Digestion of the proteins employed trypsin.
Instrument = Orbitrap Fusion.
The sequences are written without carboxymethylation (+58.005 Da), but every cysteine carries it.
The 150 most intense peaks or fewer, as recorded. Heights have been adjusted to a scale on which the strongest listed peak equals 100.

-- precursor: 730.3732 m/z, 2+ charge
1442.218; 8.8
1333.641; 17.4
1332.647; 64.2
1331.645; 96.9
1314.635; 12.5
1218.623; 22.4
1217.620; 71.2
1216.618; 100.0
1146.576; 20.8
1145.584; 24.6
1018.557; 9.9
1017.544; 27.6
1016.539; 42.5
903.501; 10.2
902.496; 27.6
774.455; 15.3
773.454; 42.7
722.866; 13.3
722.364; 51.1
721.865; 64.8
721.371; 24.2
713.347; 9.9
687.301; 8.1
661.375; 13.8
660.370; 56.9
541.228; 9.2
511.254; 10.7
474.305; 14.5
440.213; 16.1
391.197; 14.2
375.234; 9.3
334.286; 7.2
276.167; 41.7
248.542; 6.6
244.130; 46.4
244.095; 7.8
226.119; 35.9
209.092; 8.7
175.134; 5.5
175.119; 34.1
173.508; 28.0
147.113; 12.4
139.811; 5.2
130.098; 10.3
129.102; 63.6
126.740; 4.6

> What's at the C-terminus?
R (arginine).

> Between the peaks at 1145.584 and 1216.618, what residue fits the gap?
Subtraction gives 71.034, which matches the residue mass of alanine (A) (71.037).

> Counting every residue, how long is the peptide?
Number of residues: 13.

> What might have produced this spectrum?
KN[Deamidated]AENELGEVTVR [99%]

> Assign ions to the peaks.
175.119 y(1) | 375.234 y(3) | 474.305 y(4) | 660.370 y(6) | 773.454 y(7) | 902.496 y(8) | 1016.539 y(9) | 1145.584 y(10) | 1216.618 y(11) | 1331.645 y(12) | 244.130 b(2) | 687.301 b(6) | 226.119 b(2)-H2O | 541.228 b(5)-NH3 | 721.371 p-H2O²⁺ | 721.865 p-NH3²⁺ | 244.095 int. EN | 661.375 y(6) M+1 | 722.364 p-NH3²⁺ M+1 | 722.866 p-NH3²⁺ M+2 | 774.455 y(7) M+1 | 903.501 y(8) M+1 | 1017.544 y(9) M+1 | 1217.620 y(11) M+1 | 1218.623 y(11) M+2 | 1332.647 y(12) M+1 | 1333.641 y(12) M+2

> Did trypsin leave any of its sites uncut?
1, C-terminal to K1.

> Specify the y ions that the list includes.
y1, y3, y4, y6, y7, y8, y9, y10, y11 and y12.

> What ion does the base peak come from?
The signal at m/z 1216.618 corresponds to y(11), namely the last 11 residues (AENELGEVTVR), charge 1+.

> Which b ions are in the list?
b2 and b6.